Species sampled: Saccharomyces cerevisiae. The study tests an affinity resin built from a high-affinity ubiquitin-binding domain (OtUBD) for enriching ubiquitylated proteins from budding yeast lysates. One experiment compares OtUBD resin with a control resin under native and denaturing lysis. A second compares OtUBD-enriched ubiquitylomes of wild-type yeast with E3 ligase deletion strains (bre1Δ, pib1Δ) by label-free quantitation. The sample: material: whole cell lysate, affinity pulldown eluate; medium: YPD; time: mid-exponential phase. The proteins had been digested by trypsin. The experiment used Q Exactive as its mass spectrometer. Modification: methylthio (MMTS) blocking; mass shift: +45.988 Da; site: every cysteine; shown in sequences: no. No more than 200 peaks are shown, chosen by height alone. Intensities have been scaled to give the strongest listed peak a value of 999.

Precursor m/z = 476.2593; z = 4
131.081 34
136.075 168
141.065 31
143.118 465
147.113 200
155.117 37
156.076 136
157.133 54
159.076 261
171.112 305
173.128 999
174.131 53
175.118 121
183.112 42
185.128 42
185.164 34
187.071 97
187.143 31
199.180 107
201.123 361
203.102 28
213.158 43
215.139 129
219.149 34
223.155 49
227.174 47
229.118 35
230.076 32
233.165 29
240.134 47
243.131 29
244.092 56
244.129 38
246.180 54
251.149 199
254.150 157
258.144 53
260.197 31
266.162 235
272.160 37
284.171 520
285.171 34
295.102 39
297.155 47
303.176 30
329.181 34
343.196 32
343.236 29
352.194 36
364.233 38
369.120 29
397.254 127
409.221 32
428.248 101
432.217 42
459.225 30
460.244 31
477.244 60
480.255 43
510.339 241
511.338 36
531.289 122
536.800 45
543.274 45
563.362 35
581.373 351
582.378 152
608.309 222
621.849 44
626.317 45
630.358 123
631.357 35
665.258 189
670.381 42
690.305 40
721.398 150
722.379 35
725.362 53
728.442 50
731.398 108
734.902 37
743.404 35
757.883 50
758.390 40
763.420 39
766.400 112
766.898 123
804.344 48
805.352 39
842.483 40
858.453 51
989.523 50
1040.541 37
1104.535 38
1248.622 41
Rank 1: VASLADKLDM[+15.9949]NFALIHK
Reliability: near certain, 99%
Formula: C85H140N22O25S
Precursor error: +0.0 ppm
Matched intensity: 39%
Backbone bonds with an ion: 13 of 16
Precursor neutral mass: 1901.008 Da
Order taken from the database: V1-A2, A5-K7
Assigned peaks: {"284.171": "y2", "143.118": "a2", "581.373": "y5", "171.112": "b2", "510.339": "y4", "266.162": "y2-18", "147.113": "y1", "254.150": "int ASL-18", "582.378": "y5 M+1", "397.254": "y3", "766.898": "y13^2 M+1", "766.400": "y13^2", "428.248": "int LADK", "258.144": "b3", "989.523": "y8", "728.442": "y6", "757.883": "y13-17^2", "240.134": "b3-18", "758.390": "y13-17^2 M+1", "842.483": "y7", "364.233": "int LIH", "1104.535": "y9", "272.160": "int ASL", "511.338": "y4 M+1", "285.171": "y2 M+1", "343.196": "b7^2"}
Likely interfering peptide: LLIENITVVEQR/3 at m/z 476.28, with y1 175.118, b2 227.174, y2 303.176, y3 432.217, y4 531.289, y5 630.358, y6 731.398